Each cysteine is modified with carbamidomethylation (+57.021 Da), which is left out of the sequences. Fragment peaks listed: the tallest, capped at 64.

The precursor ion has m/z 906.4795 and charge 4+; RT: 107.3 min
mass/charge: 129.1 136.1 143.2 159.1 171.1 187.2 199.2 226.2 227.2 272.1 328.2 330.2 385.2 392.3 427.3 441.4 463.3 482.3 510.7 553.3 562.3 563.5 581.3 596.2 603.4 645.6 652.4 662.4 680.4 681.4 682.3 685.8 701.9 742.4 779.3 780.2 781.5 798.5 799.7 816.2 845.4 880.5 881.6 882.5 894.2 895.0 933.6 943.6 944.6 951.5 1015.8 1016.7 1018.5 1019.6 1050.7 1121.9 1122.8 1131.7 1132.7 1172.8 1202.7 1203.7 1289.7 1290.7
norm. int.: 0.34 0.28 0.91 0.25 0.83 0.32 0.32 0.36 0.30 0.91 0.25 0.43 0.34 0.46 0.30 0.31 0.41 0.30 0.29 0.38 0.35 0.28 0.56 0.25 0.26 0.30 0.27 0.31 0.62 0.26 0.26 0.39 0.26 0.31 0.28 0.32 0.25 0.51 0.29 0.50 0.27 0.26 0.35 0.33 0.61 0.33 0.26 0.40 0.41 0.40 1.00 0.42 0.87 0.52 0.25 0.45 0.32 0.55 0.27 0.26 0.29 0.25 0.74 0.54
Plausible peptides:
1. GITPDDGPVVVTGATGGVGSVGVDLLSALGYHVVASTGK (almost certain, 99%)
Chemical formula: C159H260N42O54
Theoretical neutral mass: 3621.8890 Da
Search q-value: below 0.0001
Source protein: Alcohol dehydrogenase (MSMEG_2079, A0QU52)
Precursor neutral mass: 3621.889 Da
What each peak is: 136.1 = immonium Y; 143.2 = a2+; 171.1 = b2+; 272.1 = b3+; 392.3 = y4+; 463.3 = y5+; 562.3 = y6+; 581.3 = b6-H2O+; 645.6 = y13++; 701.9 = y14++; 781.5 = y8-NH3+; 798.5 = y8+; 799.7 = y8+ isotope; 894.2 = y18++; 933.6 = b10-H2O+; 943.6 = y19++; 951.5 = b10+; 1015.8 = y21++; 1018.5 = y10+; 1019.6 = y10+ isotope; 1050.7 = b11+; 1121.9 = y24++; 1131.7 = y11+; 1132.7 = y11+ isotope; 1172.8 = y25++; 1202.7 = y12+; 1203.7 = y12+ isotope; 1289.7 = y13+; 1290.7 = y13+ isotope

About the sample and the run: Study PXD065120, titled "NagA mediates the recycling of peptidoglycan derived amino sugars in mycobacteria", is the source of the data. The sample originates from Mycolicibacterium smegmatis. Sample conditions: material: whole cells; medium: Middlebrook 7H9; time: mid-exponential phase (OD600 0.8); genotype: wild type. Digestion protease: trypsin. For these measurements the instrument was Orbitrap Fusion. Fragment masses are of low resolution, good to about 0.5 m/z.